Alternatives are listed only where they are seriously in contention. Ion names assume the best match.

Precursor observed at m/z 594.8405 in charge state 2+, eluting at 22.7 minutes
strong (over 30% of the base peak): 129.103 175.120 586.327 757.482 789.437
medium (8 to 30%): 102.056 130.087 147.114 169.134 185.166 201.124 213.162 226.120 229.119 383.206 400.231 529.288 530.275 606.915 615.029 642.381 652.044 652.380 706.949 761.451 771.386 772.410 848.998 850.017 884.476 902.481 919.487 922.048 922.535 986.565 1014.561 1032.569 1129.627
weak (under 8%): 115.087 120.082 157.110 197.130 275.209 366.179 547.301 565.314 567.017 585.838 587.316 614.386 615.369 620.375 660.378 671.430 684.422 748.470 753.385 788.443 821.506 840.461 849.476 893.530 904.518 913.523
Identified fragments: 120.082 [F immonium], 157.110 [y(1)-H2O], 175.120 [y(1)], 383.206 [y(3)-NH3], 400.231 [y(3)], 529.288 [b(4)], 530.275 [y(4)-NH3], 547.301 [y(4)], 585.838 [precursor-H2O++], 586.327 [precursor-NH3++], 614.386 [a(5)], 642.381 [b(5)], 660.378 [y(5)], 761.451 [a(6)], 772.410 [b(6)-NH3], 788.443 [y(6)], 789.437 [b(6)], 919.487 [y(7)], 986.565 [a(8)], 1014.561 [b(8)], 1032.569 [y(8)]
Matches:
1. RLMQIFPQR, probability 99%
Mods: none
Error: +5.6 ppm
Share of listed intensity explained: 44%
Bonds covered: 7 of 8
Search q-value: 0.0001
Source protein: Large ribosomal subunit protein uL13 (rplM, A0A8S0XVB5)
Location: 91-99
Measured neutral mass: 1187.666 Da
Residues whose order the peaks leave open: P7-Q8

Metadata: The sample under study is from Acididesulfobacillus acetoxydans. Peptides were generated by digestion with trypsin. MS instrument: Orbitrap Exploris 480 | fragmentation: HCD.